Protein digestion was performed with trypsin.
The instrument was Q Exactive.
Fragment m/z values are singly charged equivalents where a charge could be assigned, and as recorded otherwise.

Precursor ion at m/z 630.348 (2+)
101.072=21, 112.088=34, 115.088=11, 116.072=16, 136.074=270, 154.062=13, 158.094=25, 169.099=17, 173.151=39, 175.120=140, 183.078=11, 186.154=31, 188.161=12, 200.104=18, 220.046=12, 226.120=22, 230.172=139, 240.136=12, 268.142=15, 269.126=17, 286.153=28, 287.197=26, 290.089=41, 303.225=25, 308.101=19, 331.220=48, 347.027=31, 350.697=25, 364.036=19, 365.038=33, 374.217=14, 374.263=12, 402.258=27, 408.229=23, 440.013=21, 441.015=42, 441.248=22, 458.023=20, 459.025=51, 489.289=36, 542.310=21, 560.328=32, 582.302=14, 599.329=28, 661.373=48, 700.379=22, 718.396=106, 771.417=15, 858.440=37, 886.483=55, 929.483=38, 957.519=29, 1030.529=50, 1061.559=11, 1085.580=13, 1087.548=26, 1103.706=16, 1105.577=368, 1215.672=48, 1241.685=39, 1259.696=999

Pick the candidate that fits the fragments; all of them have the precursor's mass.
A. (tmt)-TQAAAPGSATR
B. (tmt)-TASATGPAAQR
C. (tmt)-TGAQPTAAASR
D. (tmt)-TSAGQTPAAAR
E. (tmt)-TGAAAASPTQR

B, which is (tmt)-TASATGPAAQR. Matched b and y fragment ions: 4 for A, 18 for B, 4 for C, 6 for D and 5 for E.

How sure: 0.99
Ions assigned: immonium Q (101.072); immonium R-NH3 (112.088); y1-NH3 (158.094); y1 (175.120); internal GPA (226.120); cleaved tag (230.172); internal PAA (240.136); y2-NH3 (286.153); a1 (303.225); b1 (331.220); y7(2+) (350.697); y3 (374.217); a2 (374.263); b2 (402.258); b3 (489.289); y5 (542.310); b4 (560.328); y6-NH3 (582.302); y6 (599.329); b5 (661.373); y7 (700.379); b6 (718.396); y8 (771.417); y9 (858.440); b8 (886.483); y10 (929.483); b9 (957.519); b10 (1085.580); prec (1259.696)